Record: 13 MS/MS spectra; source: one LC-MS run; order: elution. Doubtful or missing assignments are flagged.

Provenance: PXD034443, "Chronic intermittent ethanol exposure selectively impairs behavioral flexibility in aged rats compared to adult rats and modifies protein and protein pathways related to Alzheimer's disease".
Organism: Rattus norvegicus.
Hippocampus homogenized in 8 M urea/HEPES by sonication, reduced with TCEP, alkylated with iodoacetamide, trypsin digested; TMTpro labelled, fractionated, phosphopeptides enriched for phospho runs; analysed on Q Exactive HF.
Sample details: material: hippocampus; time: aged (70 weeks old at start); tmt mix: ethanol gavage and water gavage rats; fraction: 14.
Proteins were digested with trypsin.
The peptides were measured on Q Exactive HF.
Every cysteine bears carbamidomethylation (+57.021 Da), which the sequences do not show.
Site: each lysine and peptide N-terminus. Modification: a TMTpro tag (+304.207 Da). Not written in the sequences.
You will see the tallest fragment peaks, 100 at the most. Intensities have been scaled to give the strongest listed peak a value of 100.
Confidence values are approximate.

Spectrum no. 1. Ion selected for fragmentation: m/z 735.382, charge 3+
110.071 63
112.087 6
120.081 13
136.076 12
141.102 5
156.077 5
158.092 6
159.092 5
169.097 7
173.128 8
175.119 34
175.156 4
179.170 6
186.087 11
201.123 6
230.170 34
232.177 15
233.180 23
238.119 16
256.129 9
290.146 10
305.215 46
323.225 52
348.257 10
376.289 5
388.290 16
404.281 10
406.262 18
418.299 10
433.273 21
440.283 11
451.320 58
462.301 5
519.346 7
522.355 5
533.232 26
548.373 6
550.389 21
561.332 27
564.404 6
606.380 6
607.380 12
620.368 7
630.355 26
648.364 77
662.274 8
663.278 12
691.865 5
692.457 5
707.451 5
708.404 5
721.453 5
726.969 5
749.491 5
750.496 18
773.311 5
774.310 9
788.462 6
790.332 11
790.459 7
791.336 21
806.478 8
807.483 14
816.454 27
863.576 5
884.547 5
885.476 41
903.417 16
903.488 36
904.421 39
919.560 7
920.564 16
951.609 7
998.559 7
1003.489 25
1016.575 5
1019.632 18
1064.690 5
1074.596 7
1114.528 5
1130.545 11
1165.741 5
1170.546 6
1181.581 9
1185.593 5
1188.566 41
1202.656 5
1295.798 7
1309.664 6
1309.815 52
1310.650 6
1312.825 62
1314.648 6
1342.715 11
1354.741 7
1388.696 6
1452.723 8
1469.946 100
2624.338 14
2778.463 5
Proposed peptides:
* QQSPASIGQVIQEGGEDR with an M+1 precursor | 0.99
Fragment assignments: 648.364 b3, 305.215 tag ion, 885.476 b6-H2O, 904.421 y8 isotope, 903.488 b6, 175.119 y1, 816.454 b5, 561.332 b2, 533.232 y5, 630.355 b3-H2O, 433.273 b1, 791.336 y7 isotope, 903.417 y8, 238.119 int SPA-H2O, 663.278 y6 isotope, 790.332 y7, 1130.545 y10, 290.146 y2, 774.310 y7-NH3 isotope, 256.129 int SPA, 662.274 y6, 998.559 b7-H2O, 620.368 a3, 112.087 R-NH3 immonium, 788.462 a5, 1170.546 y11-NH3, 158.092 y1-NH3, 773.311 y7-NH3, 1016.575 b7

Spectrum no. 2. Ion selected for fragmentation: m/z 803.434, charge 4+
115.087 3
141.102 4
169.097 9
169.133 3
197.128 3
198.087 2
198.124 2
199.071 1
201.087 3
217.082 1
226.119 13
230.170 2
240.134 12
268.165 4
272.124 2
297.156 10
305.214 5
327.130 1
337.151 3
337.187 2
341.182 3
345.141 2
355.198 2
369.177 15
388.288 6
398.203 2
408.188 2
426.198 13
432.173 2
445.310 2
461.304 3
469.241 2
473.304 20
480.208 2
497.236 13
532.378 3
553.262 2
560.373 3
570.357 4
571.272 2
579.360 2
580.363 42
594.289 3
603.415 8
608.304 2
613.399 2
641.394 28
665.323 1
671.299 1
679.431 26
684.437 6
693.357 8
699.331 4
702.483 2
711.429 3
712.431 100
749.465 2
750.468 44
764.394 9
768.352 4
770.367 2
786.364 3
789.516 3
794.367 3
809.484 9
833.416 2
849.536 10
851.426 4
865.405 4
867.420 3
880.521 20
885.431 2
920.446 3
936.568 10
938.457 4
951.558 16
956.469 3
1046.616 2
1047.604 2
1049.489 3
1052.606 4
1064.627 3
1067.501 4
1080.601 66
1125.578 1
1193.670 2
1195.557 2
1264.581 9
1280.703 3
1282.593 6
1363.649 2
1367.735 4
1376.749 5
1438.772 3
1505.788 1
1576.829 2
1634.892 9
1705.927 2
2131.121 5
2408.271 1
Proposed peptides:
* PAPAAPAAEPQAEAPVASSEQSVAVKE | 0.99
Fragment assignments: 712.431 b5, 1080.601 b9, 750.468 y4, 580.363 y2, 641.394 b4, 679.431 y3, 473.304 b2, 880.521 b7, 951.558 b8, 369.177 int PAAE, 226.119 int PQ, 497.236 int PQAEA, 426.198 int AEPQ, 240.134 int APA, 936.568 y6, 297.156 int PQA, 849.536 y5, 169.097 int AP, 809.484 b6, 1634.892 y13, 603.415 int AVK, 684.437 a5, 305.214 tag ion, 2131.121 y18, 1376.749 b12, 1052.606 a9, 570.357 b3, 268.165 int APV, 1367.735 y10, 141.102 int AP-CO, 1438.772 y11, 532.378 int VK, 169.133 int PV-CO, 1064.627 y7, 1280.703 y9, 201.087 int AE, 197.128 int PV, 594.289 int PAAEPQ, 613.399 a4, 702.483 int VAVK, 355.198 int PVAS, 1576.829 b14, 571.272 int PVASSE, 1193.670 y8, 198.124 int PQ-CO, 445.310 a2, 432.173 int SSEQ, 272.124 int AAE, 1046.616 y7-H2O, 345.141 int SEQ, 1705.927 y14, 337.187 int PAAP, 1047.604 y7-NH3, 217.082 int SE, 199.071 int SE-H2O, 327.130 int SEQ-H2O, 1505.788 b13

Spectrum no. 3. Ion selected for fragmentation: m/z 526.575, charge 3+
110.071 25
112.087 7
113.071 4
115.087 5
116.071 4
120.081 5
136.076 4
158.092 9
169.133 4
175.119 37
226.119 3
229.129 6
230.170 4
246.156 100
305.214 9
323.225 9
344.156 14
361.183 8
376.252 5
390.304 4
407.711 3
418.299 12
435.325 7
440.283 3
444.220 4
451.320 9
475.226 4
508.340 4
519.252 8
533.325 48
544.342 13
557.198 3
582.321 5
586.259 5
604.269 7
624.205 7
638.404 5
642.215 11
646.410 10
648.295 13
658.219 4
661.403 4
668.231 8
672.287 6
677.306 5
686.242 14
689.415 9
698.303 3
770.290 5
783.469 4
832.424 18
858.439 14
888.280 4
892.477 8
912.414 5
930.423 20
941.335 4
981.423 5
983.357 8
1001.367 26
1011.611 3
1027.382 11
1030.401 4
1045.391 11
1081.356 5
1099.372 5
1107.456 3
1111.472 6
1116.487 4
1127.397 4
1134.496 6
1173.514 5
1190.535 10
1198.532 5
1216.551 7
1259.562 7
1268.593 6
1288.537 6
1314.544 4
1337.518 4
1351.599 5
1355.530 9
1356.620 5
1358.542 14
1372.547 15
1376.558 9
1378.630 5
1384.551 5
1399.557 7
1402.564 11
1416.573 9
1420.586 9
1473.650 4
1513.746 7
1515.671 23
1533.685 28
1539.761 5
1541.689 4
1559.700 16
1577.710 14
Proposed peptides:
* LDLMDEGTDAR with a calcium ion in place of two protons (+37.947 Da); the site is not settled | 0.90
Fragment assignments: 246.156 y2, 533.325 b2, 175.119 y1, 930.423 b5, 1577.710 prec, 344.156 y3-NH3, 648.295 y6, 418.299 b1, 1045.391 y9, 1027.382 y9-H2O, 646.410 b3, 305.214 tag ion, 158.092 y1-NH3, 361.183 y3, 519.252 y5, 112.087 R-NH3 immonium, 229.129 y2-NH3, 912.414 b5-H2O, 1314.544 b9-H2O, 390.304 a1, 1116.487 b7, 444.220 y4-H2O

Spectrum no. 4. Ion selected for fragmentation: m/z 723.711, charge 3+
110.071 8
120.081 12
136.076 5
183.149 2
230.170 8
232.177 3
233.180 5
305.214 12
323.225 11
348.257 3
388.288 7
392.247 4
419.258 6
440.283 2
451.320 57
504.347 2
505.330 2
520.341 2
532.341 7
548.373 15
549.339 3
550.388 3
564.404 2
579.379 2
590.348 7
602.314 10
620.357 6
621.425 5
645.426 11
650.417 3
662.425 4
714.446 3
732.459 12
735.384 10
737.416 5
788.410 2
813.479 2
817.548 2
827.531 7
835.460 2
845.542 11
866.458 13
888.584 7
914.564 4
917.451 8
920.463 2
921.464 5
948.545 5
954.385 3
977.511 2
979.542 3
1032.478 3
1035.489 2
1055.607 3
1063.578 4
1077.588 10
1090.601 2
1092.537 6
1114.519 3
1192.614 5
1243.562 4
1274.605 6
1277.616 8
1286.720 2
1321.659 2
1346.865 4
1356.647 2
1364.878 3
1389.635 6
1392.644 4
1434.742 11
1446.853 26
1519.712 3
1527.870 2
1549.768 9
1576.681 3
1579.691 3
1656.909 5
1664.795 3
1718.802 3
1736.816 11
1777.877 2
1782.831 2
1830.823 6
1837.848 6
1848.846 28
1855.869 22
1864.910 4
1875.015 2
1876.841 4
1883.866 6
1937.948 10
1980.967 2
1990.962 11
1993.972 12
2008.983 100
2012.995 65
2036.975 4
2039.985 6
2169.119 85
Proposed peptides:
* SIDDLEDELYAQK with a sodium ion in place of a proton (+21.982 Da) (unlocalised) | 0.90
Fragment assignments: 2169.119 prec, 451.320 y1, 305.214 tag ion, 1434.742 y9, 735.384 b4, 1077.588 y6, 1549.768 y10, 620.357 b3, 1092.537 b7, 136.076 Y immonium, 1192.614 y7, 392.247 b1, 1243.562 b8, 650.417 y3, 1718.802 b12, 1664.795 y11, 1519.712 b10, 1356.647 b9, 1777.877 y12, 977.511 b6, 505.330 b2, 813.479 y4, 579.379 y2, 1321.659 y8

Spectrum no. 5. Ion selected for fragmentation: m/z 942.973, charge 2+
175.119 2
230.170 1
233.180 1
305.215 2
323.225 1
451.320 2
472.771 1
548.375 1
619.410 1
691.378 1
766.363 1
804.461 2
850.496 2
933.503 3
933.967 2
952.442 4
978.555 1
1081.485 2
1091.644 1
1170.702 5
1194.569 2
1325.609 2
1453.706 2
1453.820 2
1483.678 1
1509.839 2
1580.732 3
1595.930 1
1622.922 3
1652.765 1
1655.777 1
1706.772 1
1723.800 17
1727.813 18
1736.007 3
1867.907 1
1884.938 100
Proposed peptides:
* PGTMIEWGNYWAR | 0.90
Fragment assignments: 1884.938 prec, 952.442 y7, 933.503 b6, 1081.485 y8, 305.215 tag ion, 933.967 prec-H2O(2+), 804.461 b5, 1325.609 y10, 1194.569 y9, 175.119 y1, 1453.706 b10, 691.378 b4, 1483.678 y12, 766.363 y6

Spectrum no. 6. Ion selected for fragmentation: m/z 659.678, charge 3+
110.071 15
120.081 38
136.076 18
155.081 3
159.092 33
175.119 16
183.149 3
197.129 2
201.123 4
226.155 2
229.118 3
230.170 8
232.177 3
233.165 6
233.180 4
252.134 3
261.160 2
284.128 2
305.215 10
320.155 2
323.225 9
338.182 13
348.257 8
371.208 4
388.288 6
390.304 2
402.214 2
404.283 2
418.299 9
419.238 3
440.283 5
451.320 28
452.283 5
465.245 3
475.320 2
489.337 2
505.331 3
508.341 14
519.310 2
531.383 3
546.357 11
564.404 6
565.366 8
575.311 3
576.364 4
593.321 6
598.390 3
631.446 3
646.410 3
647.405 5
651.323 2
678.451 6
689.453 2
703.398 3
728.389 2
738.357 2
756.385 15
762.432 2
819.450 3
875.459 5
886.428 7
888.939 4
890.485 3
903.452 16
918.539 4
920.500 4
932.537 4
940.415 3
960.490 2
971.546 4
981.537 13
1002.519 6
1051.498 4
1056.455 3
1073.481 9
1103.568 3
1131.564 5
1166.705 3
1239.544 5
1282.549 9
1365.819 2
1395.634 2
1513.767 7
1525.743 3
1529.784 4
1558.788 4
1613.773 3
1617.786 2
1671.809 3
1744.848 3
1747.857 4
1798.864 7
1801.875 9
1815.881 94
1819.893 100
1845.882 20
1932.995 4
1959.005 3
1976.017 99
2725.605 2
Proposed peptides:
* FILPEGASQGMTPFR with a sodium ion in place of a proton (+21.982 Da) (unlocalised) | 0.40
Fragment assignments: 120.081 F immonium, 175.119 y1, 305.215 tag ion, 1282.549 y12-NH3, 565.366 b2, 678.451 b3, 452.283 b1, 1051.498 y10, 1558.788 b12, 252.134 y4-NH3(2+), 1525.743 y14, 419.238 y3, 651.323 y5, 402.214 y3-NH3, 1395.634 y13-NH3

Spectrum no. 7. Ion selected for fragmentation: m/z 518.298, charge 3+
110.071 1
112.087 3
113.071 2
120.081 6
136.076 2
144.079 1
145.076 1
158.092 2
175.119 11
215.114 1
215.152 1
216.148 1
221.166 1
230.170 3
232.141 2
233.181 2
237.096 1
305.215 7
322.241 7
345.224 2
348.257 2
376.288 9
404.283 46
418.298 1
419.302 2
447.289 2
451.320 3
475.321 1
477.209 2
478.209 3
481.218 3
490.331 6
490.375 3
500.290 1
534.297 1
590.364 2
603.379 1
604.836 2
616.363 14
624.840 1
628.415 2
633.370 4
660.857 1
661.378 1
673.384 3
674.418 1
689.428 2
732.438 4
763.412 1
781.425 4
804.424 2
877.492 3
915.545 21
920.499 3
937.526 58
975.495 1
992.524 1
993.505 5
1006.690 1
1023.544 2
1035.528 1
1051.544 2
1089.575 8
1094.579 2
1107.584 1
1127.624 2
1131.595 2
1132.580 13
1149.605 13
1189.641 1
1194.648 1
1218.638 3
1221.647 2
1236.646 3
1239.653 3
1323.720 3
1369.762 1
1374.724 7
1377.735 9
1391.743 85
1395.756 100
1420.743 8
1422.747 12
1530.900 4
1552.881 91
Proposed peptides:
* VVGTS(ph)PGLLLGR | 0.90
* VVGT(ph)SPGLLLGR | 0.05
Fragment assignments for the first candidate: 1552.881 prec, 404.283 b1, 1132.580 y11-NH3, 1149.605 y11, 175.119 y1, 376.288 a1, 305.215 tag ion, 993.505 y9, 112.087 R-NH3 immonium, 158.092 y1-NH3, 232.141 y2, 628.415 y6, 1131.595 y11-H2O, 345.224 y3, 975.495 y9-H2O, 215.114 y2-NH3

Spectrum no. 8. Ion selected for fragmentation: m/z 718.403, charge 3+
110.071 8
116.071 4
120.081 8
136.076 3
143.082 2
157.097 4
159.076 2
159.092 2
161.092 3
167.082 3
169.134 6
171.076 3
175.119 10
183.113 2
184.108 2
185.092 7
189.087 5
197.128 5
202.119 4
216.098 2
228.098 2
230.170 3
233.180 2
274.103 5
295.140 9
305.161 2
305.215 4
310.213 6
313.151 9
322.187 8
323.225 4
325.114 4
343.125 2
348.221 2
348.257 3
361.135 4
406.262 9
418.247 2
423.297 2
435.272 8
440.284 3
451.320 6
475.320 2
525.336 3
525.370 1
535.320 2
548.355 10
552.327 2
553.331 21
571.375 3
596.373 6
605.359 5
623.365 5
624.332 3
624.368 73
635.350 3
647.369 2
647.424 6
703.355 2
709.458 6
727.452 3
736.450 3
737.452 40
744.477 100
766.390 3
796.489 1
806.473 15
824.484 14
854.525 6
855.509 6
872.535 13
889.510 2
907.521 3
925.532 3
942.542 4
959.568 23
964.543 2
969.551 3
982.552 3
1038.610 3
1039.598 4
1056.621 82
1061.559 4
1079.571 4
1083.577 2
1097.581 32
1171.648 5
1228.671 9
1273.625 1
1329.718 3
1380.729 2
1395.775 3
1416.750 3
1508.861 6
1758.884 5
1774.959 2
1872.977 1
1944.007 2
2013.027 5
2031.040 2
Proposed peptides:
* TFALSTGDPSQPVLLFR | 0.99
Fragment assignments: 744.477 y6, 1056.621 y9, 624.368 b3, 737.452 b4, 1097.581 b8, 959.568 y8, 553.331 b2, 806.473 b5-H2O, 824.484 b5, 872.535 y7, 175.119 y1, 548.355 y4, 313.151 int PSQ, 406.262 b1, 1228.671 y11, 295.140 int PSQ-H2O, 435.272 y3, 120.081 F immonium, 322.187 y2, 185.092 int PS, 855.509 y7-NH3, 169.134 int PV-CO, 596.373 a3, 647.424 y5, 310.213 int PVL, 709.458 a4, 197.128 int PV, 274.103 int TGD, 1171.648 y10, 189.087 int ST, 157.097 int PS-CO, 1079.571 b8-H2O, 1039.598 y9-NH3, 361.135 int STGD, 942.542 y8-NH3, 305.215 tag ion, 1329.718 y12, 727.452 y6-NH3, 1416.750 y13, 1038.610 y9-H2O, 167.082 int PS-H2O, 171.076 int ST-H2O, 907.521 b6-H2O, 982.552 b7, 925.532 b6, 161.092 int ST-CO, 525.336 a2, 305.161 y2-NH3, 423.297 int PVLL, 535.320 b2-H2O, 964.543 b7-H2O, 159.076 int TG, 418.247 y3-NH3, 216.098 int SQ, 796.489 a5

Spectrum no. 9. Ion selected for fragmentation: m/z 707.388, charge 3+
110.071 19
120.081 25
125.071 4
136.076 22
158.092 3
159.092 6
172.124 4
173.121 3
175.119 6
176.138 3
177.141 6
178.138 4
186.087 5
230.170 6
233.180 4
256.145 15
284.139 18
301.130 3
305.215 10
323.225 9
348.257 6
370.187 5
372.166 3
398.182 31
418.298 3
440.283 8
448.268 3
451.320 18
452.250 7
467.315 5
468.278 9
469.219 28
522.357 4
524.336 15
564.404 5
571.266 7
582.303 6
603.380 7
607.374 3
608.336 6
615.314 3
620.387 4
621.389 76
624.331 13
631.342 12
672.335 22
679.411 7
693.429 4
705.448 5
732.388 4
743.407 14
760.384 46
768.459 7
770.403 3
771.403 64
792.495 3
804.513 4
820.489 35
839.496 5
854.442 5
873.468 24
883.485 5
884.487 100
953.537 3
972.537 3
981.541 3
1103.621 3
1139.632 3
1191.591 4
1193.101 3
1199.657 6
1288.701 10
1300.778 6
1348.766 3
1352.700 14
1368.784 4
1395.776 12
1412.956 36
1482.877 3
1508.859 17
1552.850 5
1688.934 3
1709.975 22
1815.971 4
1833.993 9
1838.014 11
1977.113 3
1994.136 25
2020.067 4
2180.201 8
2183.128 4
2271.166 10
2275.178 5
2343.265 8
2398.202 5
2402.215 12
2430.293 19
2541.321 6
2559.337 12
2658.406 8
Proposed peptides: no confident match

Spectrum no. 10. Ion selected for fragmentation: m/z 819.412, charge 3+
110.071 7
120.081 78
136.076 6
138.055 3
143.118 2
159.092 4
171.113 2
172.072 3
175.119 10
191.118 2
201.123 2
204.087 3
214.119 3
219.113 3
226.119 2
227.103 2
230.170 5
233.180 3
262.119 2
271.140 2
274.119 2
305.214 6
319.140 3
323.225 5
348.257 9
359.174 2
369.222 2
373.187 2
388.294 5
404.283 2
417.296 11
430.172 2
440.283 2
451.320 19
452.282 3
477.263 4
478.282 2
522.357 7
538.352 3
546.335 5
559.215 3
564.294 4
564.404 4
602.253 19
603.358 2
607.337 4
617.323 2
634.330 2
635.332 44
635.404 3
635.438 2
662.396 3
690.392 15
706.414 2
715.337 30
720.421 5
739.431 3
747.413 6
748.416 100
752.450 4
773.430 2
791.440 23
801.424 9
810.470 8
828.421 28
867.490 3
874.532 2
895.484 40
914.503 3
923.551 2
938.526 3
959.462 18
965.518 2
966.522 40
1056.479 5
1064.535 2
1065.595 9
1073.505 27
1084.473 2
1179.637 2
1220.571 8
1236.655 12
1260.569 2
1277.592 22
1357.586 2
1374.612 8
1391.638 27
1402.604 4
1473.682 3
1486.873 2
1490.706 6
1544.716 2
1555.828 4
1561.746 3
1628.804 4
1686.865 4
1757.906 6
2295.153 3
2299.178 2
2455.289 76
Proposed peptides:
* GDSALFAVNGFNMLIN(-nh3)GGSER | 0.70
Fragment assignments: 748.416 b5, 120.081 F immonium, 635.332 b4, 966.522 b7, 895.484 b6, 715.337 y7, 828.421 y8, 1073.505 y10, 1391.638 y13, 1277.592 y12, 602.253 y6, 959.462 y9, 1236.655 b10, 175.119 y1, 1065.595 b8, 1220.571 y11, 1374.612 y13-NH3, 305.214 tag ion, 1490.706 y14, 720.421 a5, 1056.479 y10-NH3, 564.294 b3, 1628.804 b13, 607.337 a4, 477.263 b2, 867.490 a6, 319.140 int NGF, 214.119 int VN, 1473.682 y14-NH3, 938.526 a7, 219.113 int FA, 1561.746 y15, 172.072 int NG, 373.187 y3-H2O, 271.140 int VNG, 143.118 int AV-CO, 1260.569 y12-NH3, 262.119 int FN, 617.323 b4-H2O, 171.113 int AV, 1179.637 b9, 1544.716 y15-NH3, 191.118 int FA-CO, 359.174 int NML

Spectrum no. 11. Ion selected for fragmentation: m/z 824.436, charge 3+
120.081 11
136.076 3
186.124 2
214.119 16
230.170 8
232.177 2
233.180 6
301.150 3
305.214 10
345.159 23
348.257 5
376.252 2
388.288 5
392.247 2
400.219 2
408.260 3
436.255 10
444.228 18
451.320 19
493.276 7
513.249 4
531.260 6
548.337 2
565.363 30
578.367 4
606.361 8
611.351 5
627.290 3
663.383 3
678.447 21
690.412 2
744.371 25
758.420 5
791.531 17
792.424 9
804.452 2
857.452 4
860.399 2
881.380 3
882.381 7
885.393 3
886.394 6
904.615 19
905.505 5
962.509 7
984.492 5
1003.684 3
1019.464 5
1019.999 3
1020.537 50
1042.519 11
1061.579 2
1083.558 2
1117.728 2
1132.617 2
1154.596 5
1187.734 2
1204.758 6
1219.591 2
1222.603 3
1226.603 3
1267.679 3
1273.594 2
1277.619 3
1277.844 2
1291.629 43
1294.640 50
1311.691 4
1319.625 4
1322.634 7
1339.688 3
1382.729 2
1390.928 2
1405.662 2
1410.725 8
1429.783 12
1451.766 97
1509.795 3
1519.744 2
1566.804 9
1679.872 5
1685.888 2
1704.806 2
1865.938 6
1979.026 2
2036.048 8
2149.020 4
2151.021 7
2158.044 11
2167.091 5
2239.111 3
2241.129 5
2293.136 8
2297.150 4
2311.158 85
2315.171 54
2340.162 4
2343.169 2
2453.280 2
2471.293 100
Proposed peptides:
* MGIGELDPSIAVGFFCK plus a sodium ion in place of a proton (+21.982 Da), site not determined | 0.90
Fragment assignments: 2471.293 prec, 451.320 y1, 1429.783 y10, 120.081 F immonium, 1042.519 b7, 305.214 tag ion, 436.255 b1, 792.424 b5, 1566.804 b13, 606.361 b3, 1410.725 b11, 2036.048 y16, 493.276 b2, 962.509 y5, 1865.938 y14, 758.420 y3, 611.351 y2, 1679.872 y12, 905.505 b6, 578.367 a3, 1311.691 a10, 1509.795 b12, 1226.603 b9, 663.383 b4, 408.260 a1, 1339.688 b10, 1382.729 a11, 1979.026 y15, 1061.579 y6, 1132.617 y7

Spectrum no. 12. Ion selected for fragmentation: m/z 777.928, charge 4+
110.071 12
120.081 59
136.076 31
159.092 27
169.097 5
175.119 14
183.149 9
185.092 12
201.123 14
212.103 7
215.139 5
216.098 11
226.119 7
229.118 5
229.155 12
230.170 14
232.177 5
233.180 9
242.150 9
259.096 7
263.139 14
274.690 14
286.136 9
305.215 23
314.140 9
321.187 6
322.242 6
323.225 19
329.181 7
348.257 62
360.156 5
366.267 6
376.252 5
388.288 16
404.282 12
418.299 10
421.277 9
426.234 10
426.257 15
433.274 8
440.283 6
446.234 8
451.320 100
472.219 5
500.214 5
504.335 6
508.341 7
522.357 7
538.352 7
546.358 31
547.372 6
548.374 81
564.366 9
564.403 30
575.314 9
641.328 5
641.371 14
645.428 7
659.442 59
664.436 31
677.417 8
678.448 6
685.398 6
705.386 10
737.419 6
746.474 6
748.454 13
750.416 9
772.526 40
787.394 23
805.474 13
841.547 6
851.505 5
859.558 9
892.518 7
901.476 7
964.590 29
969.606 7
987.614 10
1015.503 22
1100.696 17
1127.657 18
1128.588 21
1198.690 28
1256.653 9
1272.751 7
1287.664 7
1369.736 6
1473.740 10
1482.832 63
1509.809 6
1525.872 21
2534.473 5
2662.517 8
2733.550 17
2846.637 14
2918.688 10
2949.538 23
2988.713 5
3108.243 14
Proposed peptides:
* AGLILSQLGDLSSWCN(deam)GLLQEPK | 0.90
Fragment assignments: 451.320 y1, 548.374 y2, 348.257 a1, 659.442 b4, 772.526 b5, 546.358 b3, 159.092 W immonium, 305.215 tag ion, 1100.696 b8, 274.690 y2(2+), 805.474 y4, 987.614 b7, 859.558 b6, 677.417 y3, 433.274 b2, 1272.751 b10, 969.606 b7-H2O, 329.181 int LSQ, 841.547 b6-H2O, 376.252 b1

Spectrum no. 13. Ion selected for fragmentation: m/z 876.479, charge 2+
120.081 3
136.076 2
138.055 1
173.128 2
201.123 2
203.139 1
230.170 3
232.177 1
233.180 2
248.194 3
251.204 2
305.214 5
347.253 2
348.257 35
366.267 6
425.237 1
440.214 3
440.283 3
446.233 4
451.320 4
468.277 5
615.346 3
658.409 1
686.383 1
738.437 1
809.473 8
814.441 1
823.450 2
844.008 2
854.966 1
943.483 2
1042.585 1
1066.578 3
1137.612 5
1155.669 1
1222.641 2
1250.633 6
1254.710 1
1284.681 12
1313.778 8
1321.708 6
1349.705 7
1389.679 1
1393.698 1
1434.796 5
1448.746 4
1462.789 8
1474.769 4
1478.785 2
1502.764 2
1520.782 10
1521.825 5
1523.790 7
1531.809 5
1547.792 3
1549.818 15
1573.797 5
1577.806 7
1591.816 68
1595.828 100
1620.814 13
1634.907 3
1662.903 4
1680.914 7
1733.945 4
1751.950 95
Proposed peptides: unidentified